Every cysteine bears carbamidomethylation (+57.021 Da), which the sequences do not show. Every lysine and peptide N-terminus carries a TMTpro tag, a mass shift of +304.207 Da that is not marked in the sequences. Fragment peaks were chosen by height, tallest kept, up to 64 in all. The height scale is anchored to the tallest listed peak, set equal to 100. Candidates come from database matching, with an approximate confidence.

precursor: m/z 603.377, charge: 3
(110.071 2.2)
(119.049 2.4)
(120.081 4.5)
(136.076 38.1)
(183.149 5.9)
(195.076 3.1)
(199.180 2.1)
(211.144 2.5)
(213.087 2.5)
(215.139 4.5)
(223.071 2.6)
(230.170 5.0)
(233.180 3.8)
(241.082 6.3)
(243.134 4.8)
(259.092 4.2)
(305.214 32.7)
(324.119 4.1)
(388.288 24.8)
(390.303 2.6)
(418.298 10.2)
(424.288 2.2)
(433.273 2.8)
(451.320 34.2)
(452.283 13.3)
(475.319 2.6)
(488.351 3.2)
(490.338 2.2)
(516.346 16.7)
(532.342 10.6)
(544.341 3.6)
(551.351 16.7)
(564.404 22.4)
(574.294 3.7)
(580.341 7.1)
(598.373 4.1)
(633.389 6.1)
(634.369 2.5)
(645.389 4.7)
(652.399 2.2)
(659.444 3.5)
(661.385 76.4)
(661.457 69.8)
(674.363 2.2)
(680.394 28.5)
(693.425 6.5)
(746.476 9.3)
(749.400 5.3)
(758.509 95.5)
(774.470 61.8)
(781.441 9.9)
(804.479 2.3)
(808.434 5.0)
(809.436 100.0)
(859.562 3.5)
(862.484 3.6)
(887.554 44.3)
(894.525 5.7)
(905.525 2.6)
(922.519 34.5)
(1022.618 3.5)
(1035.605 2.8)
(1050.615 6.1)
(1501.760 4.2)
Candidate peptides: {"LNEILYPPLK": "almost certain, 99%"}
Modifications: only the fixed ones | Chemical formula: C74[13C]14H144N14[15N]4O21 | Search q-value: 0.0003 | Protein match: 1-phosphatidylinositol 4,5-bisphosphate phosphodiesterase beta-1 (Plcb1, P10687) | Protein positions: 258-267 | Organism: Rattus norvegicus | Precursor neutral mass: 1807.109 Da | Order not fixed by the main ion series: none
Ion assignments: {"136.08": "Imm-Y", "183.15": "int PL-CO", "211.14": "int PL", "215.14": "int EI-CO", "243.13": "int EI", "305.21": "whole tag", "390.30": "a1+", "418.30": "b1+", "451.32": "y1+", "532.34": "b2+", "564.40": "y2+", "633.39": "a3+", "661.39": "b3+", "661.46": "y3+", "746.48": "a4+", "758.51": "y4+", "774.47": "b4+", "859.56": "a5+", "887.55": "b5+", "1022.62": "a6+", "1050.62": "b6+"}

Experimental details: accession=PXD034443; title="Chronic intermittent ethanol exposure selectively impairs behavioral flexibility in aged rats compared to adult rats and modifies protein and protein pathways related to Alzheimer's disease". The sample was obtained from Rattus norvegicus. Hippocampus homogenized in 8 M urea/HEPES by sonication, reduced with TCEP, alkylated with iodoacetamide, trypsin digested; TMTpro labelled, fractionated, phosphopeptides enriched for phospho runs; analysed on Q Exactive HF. Experimental condition: material: hippocampus; time: aged (70 weeks old at start); tmt mix: ethanol gavage and water gavage rats; fraction: 18. The digestion used trypsin. Data acquired on Q Exactive HF.